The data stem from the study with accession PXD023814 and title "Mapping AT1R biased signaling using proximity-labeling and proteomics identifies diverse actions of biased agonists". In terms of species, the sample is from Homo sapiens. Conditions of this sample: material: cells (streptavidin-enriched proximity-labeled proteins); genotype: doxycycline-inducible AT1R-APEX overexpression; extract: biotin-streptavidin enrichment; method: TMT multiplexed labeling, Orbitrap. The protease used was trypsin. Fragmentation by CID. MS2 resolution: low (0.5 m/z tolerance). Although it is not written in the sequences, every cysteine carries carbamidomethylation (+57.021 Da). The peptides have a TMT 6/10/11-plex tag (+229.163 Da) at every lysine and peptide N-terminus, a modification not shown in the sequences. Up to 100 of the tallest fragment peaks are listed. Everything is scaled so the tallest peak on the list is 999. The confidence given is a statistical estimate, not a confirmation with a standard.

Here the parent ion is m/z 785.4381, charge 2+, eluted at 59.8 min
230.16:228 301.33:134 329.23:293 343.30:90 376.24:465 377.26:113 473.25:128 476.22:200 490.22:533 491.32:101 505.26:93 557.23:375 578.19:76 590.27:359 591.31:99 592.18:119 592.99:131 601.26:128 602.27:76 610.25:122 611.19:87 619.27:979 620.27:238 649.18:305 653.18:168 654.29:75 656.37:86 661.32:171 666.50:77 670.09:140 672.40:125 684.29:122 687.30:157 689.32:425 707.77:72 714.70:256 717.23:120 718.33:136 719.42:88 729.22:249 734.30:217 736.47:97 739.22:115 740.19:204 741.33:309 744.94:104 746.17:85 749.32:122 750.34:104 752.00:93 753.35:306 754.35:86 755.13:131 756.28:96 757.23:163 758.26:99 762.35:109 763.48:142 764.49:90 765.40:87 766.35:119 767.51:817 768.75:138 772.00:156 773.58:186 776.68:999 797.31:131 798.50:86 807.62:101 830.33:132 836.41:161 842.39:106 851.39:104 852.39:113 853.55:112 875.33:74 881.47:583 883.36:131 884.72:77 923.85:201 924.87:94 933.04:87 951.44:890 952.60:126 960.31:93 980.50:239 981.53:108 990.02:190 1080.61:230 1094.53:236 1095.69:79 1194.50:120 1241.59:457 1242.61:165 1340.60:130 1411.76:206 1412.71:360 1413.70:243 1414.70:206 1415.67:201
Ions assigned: [(376.24, "y1"), (490.22, "y2"), (619.27, "y3"), (734.30, "y4"), (881.47, "y5"), (980.50, "y6"), (1094.53, "y7"), (1241.59, "y8"), (329.23, "b1"), (476.22, "b2"), (590.27, "b3"), (689.32, "b4"), (836.41, "b5"), (951.44, "b6"), (1080.61, "b7"), (1194.50, "b8"), (473.25, "y2-17"), (601.26, "y3-18"), (776.68, "precursor-18^2"), (377.26, "y1+i"), (491.32, "y2+i"), (591.31, "b3+i"), (620.27, "y3+i"), (952.60, "b6+i"), (981.53, "y6+i"), (1095.69, "y7+i"), (1242.61, "y8+i")]
Top candidate: VFNVFDENK (99%)
Matched intensity: 44% | Bonds covered: 8 of 8 | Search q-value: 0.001 | Protein: Neuronal calcium sensor 1 (NCS1, P62166) | Location: 68-76 | Protein's organism: Homo sapiens | Specificity: one end was not made by the enzyme | Order not fixed by the main ion series: none